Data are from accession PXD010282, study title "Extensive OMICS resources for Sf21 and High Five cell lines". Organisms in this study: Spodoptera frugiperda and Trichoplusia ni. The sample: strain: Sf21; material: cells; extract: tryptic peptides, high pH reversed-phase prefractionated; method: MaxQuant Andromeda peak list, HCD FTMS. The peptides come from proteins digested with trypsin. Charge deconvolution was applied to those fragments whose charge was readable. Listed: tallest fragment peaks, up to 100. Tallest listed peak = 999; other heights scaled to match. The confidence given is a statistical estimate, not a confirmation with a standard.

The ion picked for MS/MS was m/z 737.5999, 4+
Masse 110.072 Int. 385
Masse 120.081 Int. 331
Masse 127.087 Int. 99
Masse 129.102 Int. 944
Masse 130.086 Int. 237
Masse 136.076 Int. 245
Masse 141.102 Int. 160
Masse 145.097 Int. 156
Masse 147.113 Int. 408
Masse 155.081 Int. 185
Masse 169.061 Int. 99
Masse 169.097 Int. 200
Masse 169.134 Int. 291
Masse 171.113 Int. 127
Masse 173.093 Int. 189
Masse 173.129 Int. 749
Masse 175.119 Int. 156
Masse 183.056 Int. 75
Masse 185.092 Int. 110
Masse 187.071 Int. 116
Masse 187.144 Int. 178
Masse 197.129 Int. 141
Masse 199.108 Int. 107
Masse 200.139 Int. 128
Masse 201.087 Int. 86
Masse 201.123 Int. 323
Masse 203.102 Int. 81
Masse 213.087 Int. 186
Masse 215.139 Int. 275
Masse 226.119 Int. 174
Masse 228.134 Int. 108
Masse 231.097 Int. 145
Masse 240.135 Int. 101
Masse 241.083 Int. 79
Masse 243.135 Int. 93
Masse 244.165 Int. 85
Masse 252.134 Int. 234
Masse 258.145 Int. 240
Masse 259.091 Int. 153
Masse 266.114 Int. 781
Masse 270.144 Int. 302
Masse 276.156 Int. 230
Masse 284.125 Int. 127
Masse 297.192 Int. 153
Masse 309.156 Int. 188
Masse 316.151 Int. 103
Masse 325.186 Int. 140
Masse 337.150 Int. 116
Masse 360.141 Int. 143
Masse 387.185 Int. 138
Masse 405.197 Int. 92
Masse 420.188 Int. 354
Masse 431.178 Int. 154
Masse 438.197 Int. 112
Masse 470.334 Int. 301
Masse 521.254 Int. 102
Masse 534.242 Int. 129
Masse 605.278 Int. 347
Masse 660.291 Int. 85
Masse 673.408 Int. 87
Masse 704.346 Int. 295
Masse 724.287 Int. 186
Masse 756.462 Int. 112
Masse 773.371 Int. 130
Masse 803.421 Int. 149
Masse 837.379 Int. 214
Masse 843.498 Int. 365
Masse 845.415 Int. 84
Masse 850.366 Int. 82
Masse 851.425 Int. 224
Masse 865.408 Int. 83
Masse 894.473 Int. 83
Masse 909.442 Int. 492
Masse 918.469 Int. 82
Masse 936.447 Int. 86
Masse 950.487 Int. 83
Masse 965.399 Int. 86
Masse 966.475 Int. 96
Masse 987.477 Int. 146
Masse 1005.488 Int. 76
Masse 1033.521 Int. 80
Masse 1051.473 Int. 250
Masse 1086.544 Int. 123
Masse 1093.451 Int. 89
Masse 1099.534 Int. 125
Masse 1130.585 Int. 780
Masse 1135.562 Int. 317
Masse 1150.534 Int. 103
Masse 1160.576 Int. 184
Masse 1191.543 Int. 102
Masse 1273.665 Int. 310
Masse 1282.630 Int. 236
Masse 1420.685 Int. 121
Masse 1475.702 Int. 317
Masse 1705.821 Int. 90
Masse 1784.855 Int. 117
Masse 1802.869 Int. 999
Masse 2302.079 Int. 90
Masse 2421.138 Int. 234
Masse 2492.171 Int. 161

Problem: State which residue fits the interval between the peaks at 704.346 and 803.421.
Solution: The gap amounts to 99.075; the matching residue is valine (V) at residue mass 99.068.

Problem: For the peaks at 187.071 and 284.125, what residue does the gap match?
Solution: They sit 97.054 apart, and that matches proline (P) (residue mass 97.053).

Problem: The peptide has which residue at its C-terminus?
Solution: That is lysine (K).

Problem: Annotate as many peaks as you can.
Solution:
mz,ion
147.113,y1 +K
276.156,y2 +E
405.197,y3 +E
203.102,y3^2
534.242,y4 +E
605.278,y5 +A
704.346,y6 +V
803.421,y7 +V
1135.562,y10 +GFQ
1282.630,y11 +F
1705.821,y15
1802.869,y16 +P
2421.138,y21
2492.171,y22 +A
187.071,b2 +EG
284.125,b3 +P
129.102,y1-18
130.086,y1-17
258.145,y2-18
387.185,y3-18
1784.855,y16-18
2302.079,y20-18
169.061,b2-18
266.114,b3-18
337.150,b4-18
438.197,b5-18
226.119,int GPA
252.134,int PAT-18
270.144,int PAT
360.141,int TEE
431.178,int ATEE
110.072,imm. H
120.081,imm. F

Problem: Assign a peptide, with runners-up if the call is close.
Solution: EGPATATEEMKPGQTHFGFQVVAEEEK
Confidence: almost certain, 99%

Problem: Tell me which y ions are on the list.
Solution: y1, y2, y3, y4, y5, y6, y7, y10, y11, y15, y16, y21 and y22.

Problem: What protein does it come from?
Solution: 2-methoxy-6-polyprenyl-1,4-benzoquinol methylase, mitochondrial (LOC118274460, A0A9R0DCN3, Spodoptera frugiperda), residues 37 to 63; it is shared, with other genes numbering 1.

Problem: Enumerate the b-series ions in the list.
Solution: b2 and b3.